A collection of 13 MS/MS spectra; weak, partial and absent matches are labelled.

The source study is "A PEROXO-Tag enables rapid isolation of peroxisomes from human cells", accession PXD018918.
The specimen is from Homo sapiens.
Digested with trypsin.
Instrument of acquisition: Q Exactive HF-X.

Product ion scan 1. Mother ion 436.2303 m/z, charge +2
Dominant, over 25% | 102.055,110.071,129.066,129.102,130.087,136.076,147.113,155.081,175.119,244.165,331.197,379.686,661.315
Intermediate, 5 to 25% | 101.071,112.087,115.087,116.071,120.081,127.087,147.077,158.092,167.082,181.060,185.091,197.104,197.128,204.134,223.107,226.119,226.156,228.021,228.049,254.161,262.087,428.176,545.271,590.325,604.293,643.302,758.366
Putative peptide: IPGGTDSPK
Chance of being right: 98%
Competing matches: none
Error: +1.5 ppm
Bonds covered: 6 of 8
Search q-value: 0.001
Precursor neutral mass: 870.446 Da
Fragment assignments: 661.315 (y7+); 129.102 (y1-H2O+); 244.165 (y2+); 147.113 (y1+); 130.087 (y1-NH3+); 379.686 (y8++); 331.197 (y3+); 226.156 (y2-H2O+); 604.293 (y6+); 428.176 (internal PGGTD); 758.366 (y8+); 643.302 (y7-H2O+)

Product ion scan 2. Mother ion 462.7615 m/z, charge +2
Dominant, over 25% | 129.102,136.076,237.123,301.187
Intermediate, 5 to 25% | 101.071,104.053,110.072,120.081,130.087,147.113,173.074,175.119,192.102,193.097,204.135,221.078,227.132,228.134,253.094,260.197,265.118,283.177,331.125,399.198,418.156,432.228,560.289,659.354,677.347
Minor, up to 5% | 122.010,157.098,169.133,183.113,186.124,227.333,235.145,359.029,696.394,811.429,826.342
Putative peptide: LGELLHDK
Chance of being right: 90%
Competing matches: none
Error: +0.9 ppm
Bonds covered: 3 of 7
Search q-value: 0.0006
Precursor neutral mass: 923.508 Da
Fragment assignments: 129.102 (y1-H2O+); 147.113 (y1+); 110.072 (Imm-H); 130.087 (y1-NH3+); 399.198 (y3+); 811.429 (y7+)

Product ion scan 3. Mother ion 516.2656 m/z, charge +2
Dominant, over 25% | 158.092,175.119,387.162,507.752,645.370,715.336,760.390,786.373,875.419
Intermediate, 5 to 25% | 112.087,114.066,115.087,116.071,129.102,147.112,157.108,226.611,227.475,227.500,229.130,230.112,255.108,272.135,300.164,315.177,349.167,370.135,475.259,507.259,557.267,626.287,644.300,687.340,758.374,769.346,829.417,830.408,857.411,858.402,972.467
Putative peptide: RDDGLSAAAR
Chance of being right: 99%
Competing matches: none
Error: +1.0 ppm
Bonds covered: 8 of 9
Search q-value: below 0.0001
Precursor neutral mass: 1030.517 Da
Fragment assignments: 507.752 (prec-NH3++); 175.119 (y1+); 645.370 (y7+); 387.162 (b3+); 786.373 (b8+); 715.336 (b7+); 158.092 (y1-NH3+); 760.390 (y8+); 875.419 (y9+); 829.417 (a9+); 229.130 (y2-NH3+); 857.411 (b9+); 272.135 (b2+); 758.374 (a8+); 112.087 (Imm-R-NH3); 507.259 (prec-H2O++); 475.259 (y5+); 858.402 (y9-NH3+); 157.108 (y1-H2O+); 626.287 (b6-H2O+); 370.135 (b3-NH3+); 769.346 (b8-NH3+); 300.164 (y3-NH3+); 349.167 (b7-H2O++); 557.267 (b5+); 230.112 (internal SAA); 687.340 (a7+); 644.300 (b6+); 255.108 (b2-NH3+)

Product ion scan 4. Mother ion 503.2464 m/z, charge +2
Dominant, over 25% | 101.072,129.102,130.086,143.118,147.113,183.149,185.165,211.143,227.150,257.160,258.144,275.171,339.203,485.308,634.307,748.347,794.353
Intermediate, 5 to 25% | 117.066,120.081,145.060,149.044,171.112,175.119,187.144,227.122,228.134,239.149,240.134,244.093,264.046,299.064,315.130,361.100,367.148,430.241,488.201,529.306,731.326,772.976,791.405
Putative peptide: SGINC(mmts)PIQK
Chance of being right: 99%
Competing matches: none
Error: -0.1 ppm
Bonds covered: 6 of 8
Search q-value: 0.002
Precursor neutral mass: 1004.478 Da
Fragment assignments: 485.308 (y4+); 258.144 (b3+); 748.347 (y6+); 339.203 (internal PIQ); 147.113 (y1+); 129.102 (y1-H2O+); 634.307 (y5+); 275.171 (y2+); 130.086 (y1-NH3+); 257.160 (y2-H2O+); 101.072 (Imm-Q); 731.326 (b7+); 361.100 (internal NC(mmts)P); 145.060 (b2+); 240.134 (b3-H2O+); 117.066 (a2+); 488.201 (internal C(mmts)PIQ)

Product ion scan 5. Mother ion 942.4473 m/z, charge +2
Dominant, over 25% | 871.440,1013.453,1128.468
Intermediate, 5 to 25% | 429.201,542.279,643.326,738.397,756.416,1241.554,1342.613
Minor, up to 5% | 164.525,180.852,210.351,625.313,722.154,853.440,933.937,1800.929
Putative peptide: ELADITLDPPPNC(mmts)SAGPK
Chance of being right: 90%
Competing matches: none
Error: -0.2 ppm
Bonds covered: 5 of 17
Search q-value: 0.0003
Precursor neutral mass: 1882.880 Da
Fragment assignments: 1013.453 (y10+); 871.440 (b8+); 1128.468 (y11+); 542.279 (b5+); 756.416 (b7+); 738.397 (b7-H2O+); 1342.613 (y13+); 1241.554 (y12+); 643.326 (b6+); 429.201 (b4+); 625.313 (b6-H2O+); 853.440 (b8-H2O+); 933.937 (prec-NH3++)

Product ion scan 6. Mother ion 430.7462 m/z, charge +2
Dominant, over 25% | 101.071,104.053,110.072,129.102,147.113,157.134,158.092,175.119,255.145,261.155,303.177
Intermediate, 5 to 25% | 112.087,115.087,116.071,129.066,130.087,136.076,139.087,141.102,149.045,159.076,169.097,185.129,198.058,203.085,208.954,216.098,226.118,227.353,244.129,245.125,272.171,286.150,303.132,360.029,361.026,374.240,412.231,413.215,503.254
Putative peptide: LASSQINK
Chance of being right: 95%
Competing matches: none
Error: +1.8 ppm
Bonds covered: 4 of 7
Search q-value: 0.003
Precursor neutral mass: 859.478 Da
Fragment assignments: 129.102 (y1-H2O+); 157.134 (a2+); 101.071 (Imm-Q); 261.155 (y2+); 147.113 (y1+); 130.087 (y1-NH3+); 185.129 (b2+); 374.240 (y3+); 244.129 (y2-NH3+)

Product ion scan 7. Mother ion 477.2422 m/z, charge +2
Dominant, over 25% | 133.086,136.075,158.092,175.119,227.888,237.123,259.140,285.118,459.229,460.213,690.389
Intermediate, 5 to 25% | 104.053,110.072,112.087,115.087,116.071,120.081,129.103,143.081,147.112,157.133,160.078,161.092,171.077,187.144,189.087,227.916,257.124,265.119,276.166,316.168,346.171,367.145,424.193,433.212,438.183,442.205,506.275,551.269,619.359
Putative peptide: TSTILAC(mmts)AK
Chance of being right: 90%
Competing matches: none
Error: -2.4 ppm
Bonds covered: 5 of 8
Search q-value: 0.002
Precursor neutral mass: 952.470 Da
Fragment assignments: 129.103 (y1-H2O+); 147.112 (y1+); 161.092 (a2+); 551.269 (y5+); 438.183 (y4+); 189.087 (b2+); 171.077 (b2-H2O+); 367.145 (y3+)

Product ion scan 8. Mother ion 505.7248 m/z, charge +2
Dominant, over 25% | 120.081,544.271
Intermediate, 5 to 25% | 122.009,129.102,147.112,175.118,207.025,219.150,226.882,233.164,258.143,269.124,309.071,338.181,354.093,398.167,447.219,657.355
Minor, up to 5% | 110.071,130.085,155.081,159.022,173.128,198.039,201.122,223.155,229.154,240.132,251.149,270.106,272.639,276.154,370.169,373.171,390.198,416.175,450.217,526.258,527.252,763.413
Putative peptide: C(mmts)GFLPGNEK
Chance of being right: 99%
Competing matches: none
Error: -1.1 ppm
Bonds covered: 7 of 8
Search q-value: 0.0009
Precursor neutral mass: 1009.435 Da
Fragment assignments: 120.081 (Imm-F); 544.271 (y5+); 398.167 (internal PGNE); 354.093 (b3+); 269.124 (internal PGN); 447.219 (y4+); 129.102 (y1-H2O+); 122.009 (a1+); 207.025 (b2+); 657.355 (y6+); 147.112 (y1+); 258.143 (y2-H2O+); 390.198 (y3+); 276.154 (y2+); 272.639 (y5++); 526.258 (y5-H2O+); 130.085 (y1-NH3+); 373.171 (y3-NH3+); 155.081 (internal PG)

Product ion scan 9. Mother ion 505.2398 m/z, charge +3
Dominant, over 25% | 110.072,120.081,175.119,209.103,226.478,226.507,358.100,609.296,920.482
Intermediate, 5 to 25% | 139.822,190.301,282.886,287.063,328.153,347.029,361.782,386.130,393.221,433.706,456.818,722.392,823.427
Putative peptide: VC(mmts)HAHPTLSEAFR
Chance of being right: 99%
Competing matches: none
Error: +0.6 ppm
Bonds covered: 6 of 12
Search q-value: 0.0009
Precursor neutral mass: 1512.698 Da
Fragment assignments: 110.072 (Imm-H); 120.081 (Imm-F); 920.482 (y8+); 209.103 (internal HA); 609.296 (y5+); 175.119 (y1+); 358.100 (internal C(mmts)HA); 823.427 (y7+); 393.221 (y3+); 386.130 (b3+); 287.063 (internal C(mmts)H)

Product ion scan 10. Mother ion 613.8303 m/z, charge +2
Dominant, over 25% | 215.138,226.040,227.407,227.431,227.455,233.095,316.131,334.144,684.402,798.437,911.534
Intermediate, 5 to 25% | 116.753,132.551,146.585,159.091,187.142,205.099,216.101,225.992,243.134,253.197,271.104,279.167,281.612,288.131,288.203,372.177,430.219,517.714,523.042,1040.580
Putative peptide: WELNPEIVAR
Chance of being right: 90%
Competing matches: none
Error: +0.4 ppm
Bonds covered: 4 of 9
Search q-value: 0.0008
Precursor neutral mass: 1225.646 Da
Fragment assignments: 316.131 (b2+); 684.402 (y6+); 911.534 (y8+); 798.437 (y7+); 1040.580 (y9+); 159.091 (Imm-W); 288.131 (a2+)

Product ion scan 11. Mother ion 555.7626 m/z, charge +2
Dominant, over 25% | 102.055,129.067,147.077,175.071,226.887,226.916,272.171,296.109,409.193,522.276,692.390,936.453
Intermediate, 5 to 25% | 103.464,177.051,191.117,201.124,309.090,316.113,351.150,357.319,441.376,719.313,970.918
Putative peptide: SSDEAVILC(mmts)K
Chance of being right: 99%
Competing matches: none
Error: +0.9 ppm
Bonds covered: 4 of 9
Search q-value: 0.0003
Precursor neutral mass: 1109.511 Da
Fragment assignments: 522.276 (y4+); 147.077 (a2+); 296.109 (y2+); 175.071 (b2+); 409.193 (y3+); 936.453 (y8+); 102.055 (Imm-E); 316.113 (internal DEA)

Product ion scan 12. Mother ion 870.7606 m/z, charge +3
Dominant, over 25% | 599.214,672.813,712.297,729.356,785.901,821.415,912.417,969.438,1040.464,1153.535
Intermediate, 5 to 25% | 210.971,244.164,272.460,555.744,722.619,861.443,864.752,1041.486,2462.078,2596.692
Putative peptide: AQDIEAGDGTTSVVIIAGSLLDSC(mmts)TK
Chance of being right: 60%
Competing matches: none
Precursor neutral mass: 2609.260 Da
Fragment assignments: 969.438 (y9+); 1040.464 (y10+); 712.297 (y6+); 912.417 (y8+); 599.214 (y5+); 864.752 (prec-H2O+++)

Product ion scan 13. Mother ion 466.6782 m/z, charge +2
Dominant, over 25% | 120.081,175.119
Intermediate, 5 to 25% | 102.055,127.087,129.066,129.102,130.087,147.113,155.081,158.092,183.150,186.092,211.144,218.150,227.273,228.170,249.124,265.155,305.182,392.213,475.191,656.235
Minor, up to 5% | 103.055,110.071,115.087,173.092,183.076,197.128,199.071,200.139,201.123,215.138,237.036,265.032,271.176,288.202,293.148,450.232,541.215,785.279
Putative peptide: FEDC(mmts)SSAK
Chance of being right: 99%
Competing matches: none
Error: +0.3 ppm
Bonds covered: 7 of 7
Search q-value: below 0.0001
Precursor neutral mass: 931.342 Da
Fragment assignments: 120.081 (Imm-F); 129.102 (y1-H2O+); 147.113 (y1+); 218.150 (y2+); 249.124 (a2+); 102.055 (Imm-E); 130.087 (y1-NH3+); 656.235 (y6+); 305.182 (y3+); 392.213 (y4+); 200.139 (y2-H2O+); 541.215 (y5+); 201.123 (y2-NH3+); 265.032 (internal DC(mmts)); 785.279 (y7+); 237.036 (internal C(mmts)S)